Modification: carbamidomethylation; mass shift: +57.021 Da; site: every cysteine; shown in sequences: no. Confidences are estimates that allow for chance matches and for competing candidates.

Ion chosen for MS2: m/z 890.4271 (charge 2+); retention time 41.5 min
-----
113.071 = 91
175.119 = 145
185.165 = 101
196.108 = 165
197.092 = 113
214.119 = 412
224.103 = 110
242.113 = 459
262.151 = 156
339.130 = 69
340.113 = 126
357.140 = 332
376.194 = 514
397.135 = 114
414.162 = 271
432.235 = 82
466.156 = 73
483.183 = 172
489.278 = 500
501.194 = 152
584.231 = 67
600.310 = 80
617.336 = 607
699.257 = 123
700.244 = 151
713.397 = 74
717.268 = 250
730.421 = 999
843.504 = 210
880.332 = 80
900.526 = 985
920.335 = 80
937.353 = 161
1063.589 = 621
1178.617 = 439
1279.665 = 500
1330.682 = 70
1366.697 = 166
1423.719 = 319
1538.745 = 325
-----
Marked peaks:
m/z 175.119: y1 +R
m/z 262.151: y2 +S
m/z 376.194: y3 +N
m/z 489.278: y4 +I
m/z 617.336: y5 +Q
m/z 730.421: y6 +L
m/z 843.504: y7 +I
m/z 900.526: y8 +G
m/z 1063.589: y9 +Y
m/z 1178.617: y10 +D
m/z 1279.665: y11 +T
m/z 1366.697: y12 +S
m/z 1423.719: y13 +G
m/z 1538.745: y14 +D
m/z 242.113: b2 +(+26)-NT
m/z 357.140: b3 +D
m/z 414.162: b4 +G
m/z 501.194: b5 +S
m/z 717.268: b7 +TD
m/z 880.332: b8 +Y
m/z 937.353: b9 +G
m/z 600.310: y5-17
m/z 713.397: y6-17
m/z 224.103: b2-18
m/z 339.130: b3-18
m/z 340.113: b3-17
m/z 397.135: b4-17
m/z 483.183: b5-18
m/z 584.231: b6-18
m/z 699.257: b7-18
m/z 700.244: b7-17
m/z 920.335: b9-17
m/z 113.071: a1
m/z 214.119: a2
Possible sequences: {"(+26)-NTDGSTDYGILQINSR": "75%", "anything else": "25%"}
Observed mass: 1778.840 Da

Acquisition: The peptides result from digestion with trypsin. MS2 spectra: HCD, acquired on Orbitrap Exploris 480.